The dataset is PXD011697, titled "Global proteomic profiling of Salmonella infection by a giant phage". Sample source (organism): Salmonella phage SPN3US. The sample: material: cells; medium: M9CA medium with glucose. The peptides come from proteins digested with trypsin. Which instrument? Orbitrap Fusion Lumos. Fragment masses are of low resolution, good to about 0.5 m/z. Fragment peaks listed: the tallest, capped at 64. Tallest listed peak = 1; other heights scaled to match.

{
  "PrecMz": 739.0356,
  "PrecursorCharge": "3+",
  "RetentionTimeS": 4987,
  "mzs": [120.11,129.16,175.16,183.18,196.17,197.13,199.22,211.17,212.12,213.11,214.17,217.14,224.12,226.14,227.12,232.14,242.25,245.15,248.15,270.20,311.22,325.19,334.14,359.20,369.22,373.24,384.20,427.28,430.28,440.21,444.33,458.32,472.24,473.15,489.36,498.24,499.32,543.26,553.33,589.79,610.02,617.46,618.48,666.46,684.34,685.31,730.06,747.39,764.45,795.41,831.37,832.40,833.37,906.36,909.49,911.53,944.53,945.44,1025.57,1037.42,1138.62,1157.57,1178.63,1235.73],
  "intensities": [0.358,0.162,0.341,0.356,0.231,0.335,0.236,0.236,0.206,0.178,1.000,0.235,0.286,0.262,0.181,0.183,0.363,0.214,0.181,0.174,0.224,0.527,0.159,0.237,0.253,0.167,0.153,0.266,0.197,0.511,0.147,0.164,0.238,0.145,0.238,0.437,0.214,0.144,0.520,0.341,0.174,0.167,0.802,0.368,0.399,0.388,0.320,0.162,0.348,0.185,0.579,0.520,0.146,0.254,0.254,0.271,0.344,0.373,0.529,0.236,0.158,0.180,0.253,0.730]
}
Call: FPNVYGIDMPTANELIAHGR, confident, 99%
Elemental formula: C99H151N27O29S; Theoretical neutral mass: 2214.0892 Da; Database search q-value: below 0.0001; Observed mass: 2214.085 Da; Stretches of unproven order: F1-P2, G6-D8, P10-T11
Fragment assignments:
Imm-F 120.11
y1 175.16
y2-H2O 214.17
a2 217.14
y2 232.14
b2 245.15
b5++ 311.22
b3 359.20
y3 369.22
a4 430.28
y4 440.21
b4 458.32
y5 553.33
y11++ 589.79
b11++ 618.48
y6 666.46
y7 795.41
b8 906.36
y8 909.49
b9 1037.42
y11 1178.63
b11 1235.73